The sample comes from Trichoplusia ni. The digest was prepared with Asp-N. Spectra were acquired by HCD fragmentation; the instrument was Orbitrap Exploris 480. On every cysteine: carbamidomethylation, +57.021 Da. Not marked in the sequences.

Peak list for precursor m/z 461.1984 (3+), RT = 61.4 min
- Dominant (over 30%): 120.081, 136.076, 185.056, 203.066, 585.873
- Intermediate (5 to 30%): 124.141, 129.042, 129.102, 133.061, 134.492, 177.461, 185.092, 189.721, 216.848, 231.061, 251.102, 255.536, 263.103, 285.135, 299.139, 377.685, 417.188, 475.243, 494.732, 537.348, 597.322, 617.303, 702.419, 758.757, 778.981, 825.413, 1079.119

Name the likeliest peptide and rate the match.
DDYYAHSLHFN
Estimated probability: 99%

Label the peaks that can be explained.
{"136.076": "imm(Y)", "120.081": "imm(F)", "203.066": "a2", "494.732": "y8(2+)", "475.243": "int. HSLH", "231.061": "b2", "263.103": "y2-NH3", "617.303": "y5", "133.061": "y1", "417.188": "y3", "285.135": "int. HF", "377.685": "y6(2+)"}